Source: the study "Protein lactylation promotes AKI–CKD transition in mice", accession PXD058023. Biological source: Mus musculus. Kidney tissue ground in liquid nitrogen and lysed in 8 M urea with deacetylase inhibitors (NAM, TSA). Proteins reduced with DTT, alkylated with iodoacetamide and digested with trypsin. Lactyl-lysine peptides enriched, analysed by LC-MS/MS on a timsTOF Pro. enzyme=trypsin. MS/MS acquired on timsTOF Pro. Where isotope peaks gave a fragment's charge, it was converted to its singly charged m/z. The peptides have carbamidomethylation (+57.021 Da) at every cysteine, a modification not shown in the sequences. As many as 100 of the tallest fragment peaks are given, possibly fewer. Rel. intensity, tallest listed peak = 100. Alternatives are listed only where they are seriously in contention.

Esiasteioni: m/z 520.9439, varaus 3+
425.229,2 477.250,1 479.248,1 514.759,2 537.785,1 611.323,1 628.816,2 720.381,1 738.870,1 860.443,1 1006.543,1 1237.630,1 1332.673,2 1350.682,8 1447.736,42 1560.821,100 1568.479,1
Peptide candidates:
1. LPEFK[hydroxyisobutyryl]FWHAATK (40%)
Measured neutral mass: 1559.810 Da
Ions assigned:
537.79: y8 2+
611.32: y9 2+
860.44: y7
1332.67: y10-H2O
1350.68: y10
1447.74: y11
1560.82: precursor